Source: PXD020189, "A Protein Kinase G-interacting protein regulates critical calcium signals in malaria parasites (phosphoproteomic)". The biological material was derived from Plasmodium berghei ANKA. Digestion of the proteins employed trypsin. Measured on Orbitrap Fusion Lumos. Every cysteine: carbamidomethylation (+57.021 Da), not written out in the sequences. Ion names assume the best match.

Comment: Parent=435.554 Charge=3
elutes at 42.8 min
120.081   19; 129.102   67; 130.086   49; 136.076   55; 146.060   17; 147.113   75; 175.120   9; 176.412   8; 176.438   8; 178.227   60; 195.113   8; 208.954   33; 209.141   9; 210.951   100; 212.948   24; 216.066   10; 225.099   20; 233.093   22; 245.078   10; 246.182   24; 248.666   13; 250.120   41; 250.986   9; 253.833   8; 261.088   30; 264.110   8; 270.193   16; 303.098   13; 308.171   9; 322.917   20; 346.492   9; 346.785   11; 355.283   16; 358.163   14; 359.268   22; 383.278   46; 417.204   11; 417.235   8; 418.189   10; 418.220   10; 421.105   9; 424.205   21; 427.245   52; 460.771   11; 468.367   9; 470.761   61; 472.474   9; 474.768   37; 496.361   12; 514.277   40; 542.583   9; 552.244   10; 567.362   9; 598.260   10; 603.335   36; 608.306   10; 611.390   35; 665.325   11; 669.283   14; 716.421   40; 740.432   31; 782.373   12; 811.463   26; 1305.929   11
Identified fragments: 129.102: y1-H2O, 130.086: y1-NH3, 136.076: imm Y, 147.113: y1, 246.182: y2, 250.120: a2, 261.088: b2-NH3, 358.163: IDE internal, 359.268: y3, 427.245: y7++, 470.761: y8++, 514.277: y9++, 603.335: y5, 716.421: y6
Proposed peptide: NYSSHIDELVK
Confidence: near certain
Other candidates: none close
Modifications: none; Formula: C57H89N15O20; Calculated mass: 1303.6408 Da; Explained intensity: 41%; Bonds covered: 8 of 10; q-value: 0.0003; Source protein: DNA helicase (PBANKA_0803100, A0A509AJ17); Residues: 25-35; Organism: Plasmodium berghei; Order not fixed by the main ion series: N1-Y2, D7-E8
Likely interfering peptide: RIIIDEAHVIK/3 at m/z 436.27, with 270.193: b2, 383.278: b3, 496.361: b4, 567.362: y5, 611.390: b5, 740.432: b6